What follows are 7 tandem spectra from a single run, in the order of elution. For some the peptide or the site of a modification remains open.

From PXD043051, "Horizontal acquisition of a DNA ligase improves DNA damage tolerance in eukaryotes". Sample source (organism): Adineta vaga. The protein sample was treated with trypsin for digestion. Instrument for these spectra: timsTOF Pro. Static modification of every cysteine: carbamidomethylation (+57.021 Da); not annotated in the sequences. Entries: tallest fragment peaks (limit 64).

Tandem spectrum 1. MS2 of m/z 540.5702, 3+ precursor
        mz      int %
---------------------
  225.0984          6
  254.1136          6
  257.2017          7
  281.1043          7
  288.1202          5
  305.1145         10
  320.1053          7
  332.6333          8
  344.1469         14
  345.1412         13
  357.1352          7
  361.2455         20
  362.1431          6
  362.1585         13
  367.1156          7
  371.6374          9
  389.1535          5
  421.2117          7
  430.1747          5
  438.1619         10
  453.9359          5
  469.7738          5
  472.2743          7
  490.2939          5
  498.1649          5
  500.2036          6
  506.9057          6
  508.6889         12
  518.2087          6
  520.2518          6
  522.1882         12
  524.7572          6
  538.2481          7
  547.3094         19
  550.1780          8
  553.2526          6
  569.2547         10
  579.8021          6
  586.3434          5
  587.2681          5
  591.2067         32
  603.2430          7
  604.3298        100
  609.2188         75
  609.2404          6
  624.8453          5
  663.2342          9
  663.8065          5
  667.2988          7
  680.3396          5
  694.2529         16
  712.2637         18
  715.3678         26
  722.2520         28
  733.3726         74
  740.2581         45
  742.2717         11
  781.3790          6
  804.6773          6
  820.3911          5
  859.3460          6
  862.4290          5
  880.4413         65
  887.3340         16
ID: no reliable match
Measured neutral mass: 1618.689 Da

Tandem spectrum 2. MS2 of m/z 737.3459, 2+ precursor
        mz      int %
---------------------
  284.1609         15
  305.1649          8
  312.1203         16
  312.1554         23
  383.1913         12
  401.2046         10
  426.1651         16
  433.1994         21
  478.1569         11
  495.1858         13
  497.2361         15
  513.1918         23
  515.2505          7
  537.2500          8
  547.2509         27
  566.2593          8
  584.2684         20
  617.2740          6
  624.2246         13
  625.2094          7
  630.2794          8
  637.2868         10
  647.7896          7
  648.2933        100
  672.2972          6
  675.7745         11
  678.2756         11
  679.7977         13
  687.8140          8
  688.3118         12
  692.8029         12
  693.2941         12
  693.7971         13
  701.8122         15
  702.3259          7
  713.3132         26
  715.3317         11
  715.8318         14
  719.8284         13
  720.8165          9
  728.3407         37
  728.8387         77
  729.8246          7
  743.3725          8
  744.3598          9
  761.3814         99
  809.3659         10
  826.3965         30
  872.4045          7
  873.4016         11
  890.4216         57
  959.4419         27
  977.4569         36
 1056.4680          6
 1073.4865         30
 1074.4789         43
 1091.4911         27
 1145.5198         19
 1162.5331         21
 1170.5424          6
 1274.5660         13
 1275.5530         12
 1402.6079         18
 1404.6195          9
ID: VTE(-h2o)ANSELTNEER [low, 50%]; VT(-h2o)EANSELTNEER [very low, 30%]; VTEANS(-h2o)ELTNEER [very low, 5%]
The peaks do not settle the modification site.
Measured neutral mass: 1472.677 Da
Identified fragments (first sequence):
y3 433.1994
y4 547.2509
y5 648.2933
y6 761.3814
y7 890.4216
y8 977.4569
y9 1091.4911
y10 1162.5331
y11++ 637.2868
y12++ 687.8140
b3 312.1554
b4 383.1913
b5 497.2361
b6 584.2684
b7 713.3132
b8 826.3965
b11 1170.5424
y5-H2O 630.2794
y6-H2O 743.3725
y6-NH3 744.3598
y7-H2O 872.4045
y7-NH3 873.4016
y8-H2O 959.4419
y9-H2O 1073.4865
y9-NH3 1074.4789
y9-H2O++ 537.2500
y10-NH3 1145.5198
b6-H2O 566.2593
b8-NH3 809.3659
a3 284.1609
p-H2O++ 728.3407
p-NH3++ 728.8387
y12++ isotope 688.3118

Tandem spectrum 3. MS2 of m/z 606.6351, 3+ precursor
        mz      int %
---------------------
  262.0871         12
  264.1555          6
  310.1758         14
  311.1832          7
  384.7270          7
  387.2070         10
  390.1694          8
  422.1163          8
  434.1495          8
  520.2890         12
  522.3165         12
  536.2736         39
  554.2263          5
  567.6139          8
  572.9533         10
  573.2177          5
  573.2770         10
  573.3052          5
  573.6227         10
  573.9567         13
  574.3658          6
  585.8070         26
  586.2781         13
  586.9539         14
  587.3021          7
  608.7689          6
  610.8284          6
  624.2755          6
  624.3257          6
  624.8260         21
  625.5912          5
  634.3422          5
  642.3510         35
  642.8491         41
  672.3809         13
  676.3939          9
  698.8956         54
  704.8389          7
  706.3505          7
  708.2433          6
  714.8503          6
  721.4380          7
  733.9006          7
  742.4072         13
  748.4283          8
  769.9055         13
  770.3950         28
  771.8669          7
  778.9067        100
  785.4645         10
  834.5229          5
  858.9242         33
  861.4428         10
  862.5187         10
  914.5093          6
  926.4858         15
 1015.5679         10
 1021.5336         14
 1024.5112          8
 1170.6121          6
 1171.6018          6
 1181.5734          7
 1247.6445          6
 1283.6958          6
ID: TCCLLMVR(me)PHPEYK [medium, 70%]; something else [very low, 30%]
Measured neutral mass: 1816.883 Da
Identified fragments:
y2 310.1758
y4 536.2736
y6 770.3950
y8++ 520.2890
y9 1170.6121
y9++ 585.8070
y10 1283.6958
y10++ 642.3510
y11++ 698.8956
y12++ 778.9067
y13++ 858.9242
y13+++ 572.9533
b2 262.0871
b3 422.1163
b9++ 573.2770
y12-H2O++ 769.9055
internal CLL 387.2070
internal PEY 390.1694
internal PHPEY 624.2755
y10++ isotope 642.8491

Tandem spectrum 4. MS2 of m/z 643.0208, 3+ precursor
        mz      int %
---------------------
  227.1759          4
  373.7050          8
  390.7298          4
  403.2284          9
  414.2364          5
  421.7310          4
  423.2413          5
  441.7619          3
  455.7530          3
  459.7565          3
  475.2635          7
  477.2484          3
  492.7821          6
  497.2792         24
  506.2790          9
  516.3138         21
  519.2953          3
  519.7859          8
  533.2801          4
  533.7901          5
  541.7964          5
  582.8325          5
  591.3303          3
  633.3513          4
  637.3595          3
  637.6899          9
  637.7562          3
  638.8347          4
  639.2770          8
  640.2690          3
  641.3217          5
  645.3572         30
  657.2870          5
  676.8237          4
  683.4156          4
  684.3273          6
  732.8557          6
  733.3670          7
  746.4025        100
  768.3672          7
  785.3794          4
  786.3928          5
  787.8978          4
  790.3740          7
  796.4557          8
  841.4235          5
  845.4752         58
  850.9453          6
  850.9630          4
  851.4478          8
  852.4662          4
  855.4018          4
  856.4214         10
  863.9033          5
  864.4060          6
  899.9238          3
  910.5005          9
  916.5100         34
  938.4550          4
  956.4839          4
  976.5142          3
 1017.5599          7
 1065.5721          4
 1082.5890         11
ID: no reliable match
Measured neutral mass: 1926.041 Da

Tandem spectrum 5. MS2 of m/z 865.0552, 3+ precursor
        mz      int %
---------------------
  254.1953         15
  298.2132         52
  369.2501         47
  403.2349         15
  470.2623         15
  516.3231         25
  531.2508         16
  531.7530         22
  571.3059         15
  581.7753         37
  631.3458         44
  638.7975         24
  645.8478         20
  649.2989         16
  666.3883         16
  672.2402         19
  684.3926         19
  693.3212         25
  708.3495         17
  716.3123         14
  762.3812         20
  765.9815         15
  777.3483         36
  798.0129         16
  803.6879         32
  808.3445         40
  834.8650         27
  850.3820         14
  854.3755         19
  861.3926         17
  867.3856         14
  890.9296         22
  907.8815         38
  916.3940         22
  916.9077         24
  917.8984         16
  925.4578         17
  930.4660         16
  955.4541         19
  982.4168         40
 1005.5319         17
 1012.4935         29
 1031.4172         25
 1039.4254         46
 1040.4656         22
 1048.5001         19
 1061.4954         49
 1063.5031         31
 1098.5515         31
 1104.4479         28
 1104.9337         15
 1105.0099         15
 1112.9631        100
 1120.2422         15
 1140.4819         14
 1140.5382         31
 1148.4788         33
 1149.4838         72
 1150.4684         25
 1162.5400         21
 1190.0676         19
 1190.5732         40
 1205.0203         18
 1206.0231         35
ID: LALAFDMYDYNNTGT(-h2o)IDTNEMAK [fairly high, 85%]; something else [very low, 15%]
Cleavages seen: 13 of 22
Measured neutral mass: 2592.144 Da
Order not fixed by the main ion series: L1-A2, Y10-N11, G14-I16, T18-K23
Identified fragments:
y6 693.3212
y7 808.3445
y10 1061.4954
y10++ 531.2508
y11 1162.5400
y11++ 581.7753
y12++ 638.7975
y14++ 777.3483
y15++ 834.8650
y16++ 916.3940
y18++ 1039.4254
y19++ 1112.9631
y20++ 1148.4788
y21++ 1205.0203
y21+++ 803.6879
b3 298.2132
b4 369.2501
b5 516.3231
b6 631.3458
b7 762.3812
b8 925.4578
b9 1040.4656
y16-NH3++ 907.8815
y19-NH3++ 1104.4479
internal ALAF 403.2349

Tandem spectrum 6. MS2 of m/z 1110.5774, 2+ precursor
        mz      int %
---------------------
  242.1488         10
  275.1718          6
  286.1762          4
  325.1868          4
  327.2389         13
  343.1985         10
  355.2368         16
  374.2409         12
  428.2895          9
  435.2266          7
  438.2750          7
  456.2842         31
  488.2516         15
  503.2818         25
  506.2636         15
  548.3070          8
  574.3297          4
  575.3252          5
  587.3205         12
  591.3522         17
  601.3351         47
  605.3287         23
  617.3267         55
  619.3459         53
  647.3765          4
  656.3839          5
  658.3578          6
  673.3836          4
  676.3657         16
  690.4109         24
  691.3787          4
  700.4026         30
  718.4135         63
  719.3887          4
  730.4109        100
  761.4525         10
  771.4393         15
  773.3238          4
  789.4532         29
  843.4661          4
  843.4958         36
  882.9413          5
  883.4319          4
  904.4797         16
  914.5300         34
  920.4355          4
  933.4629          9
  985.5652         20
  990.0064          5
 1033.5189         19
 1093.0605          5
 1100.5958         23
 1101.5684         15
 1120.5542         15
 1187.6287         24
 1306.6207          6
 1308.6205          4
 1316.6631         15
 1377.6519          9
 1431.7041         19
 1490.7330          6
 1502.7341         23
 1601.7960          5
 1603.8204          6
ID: unidentified
Measured neutral mass: 2219.140 Da

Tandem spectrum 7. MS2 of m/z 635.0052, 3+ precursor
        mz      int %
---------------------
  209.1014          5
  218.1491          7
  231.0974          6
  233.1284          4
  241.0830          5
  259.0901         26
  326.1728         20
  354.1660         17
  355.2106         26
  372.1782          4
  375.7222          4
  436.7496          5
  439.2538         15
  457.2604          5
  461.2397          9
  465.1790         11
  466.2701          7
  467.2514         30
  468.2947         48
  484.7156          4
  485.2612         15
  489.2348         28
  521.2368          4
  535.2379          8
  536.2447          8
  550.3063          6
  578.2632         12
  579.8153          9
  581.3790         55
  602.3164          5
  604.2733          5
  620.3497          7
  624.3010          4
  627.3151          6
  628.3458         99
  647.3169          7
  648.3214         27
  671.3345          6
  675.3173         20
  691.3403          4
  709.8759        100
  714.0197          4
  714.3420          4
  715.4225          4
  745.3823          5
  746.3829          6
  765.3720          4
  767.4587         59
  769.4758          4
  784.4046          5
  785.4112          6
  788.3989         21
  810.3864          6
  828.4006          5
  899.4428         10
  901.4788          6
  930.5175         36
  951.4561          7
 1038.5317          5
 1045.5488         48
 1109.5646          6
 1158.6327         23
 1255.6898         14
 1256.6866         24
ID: unidentified
Measured neutral mass: 1901.994 Da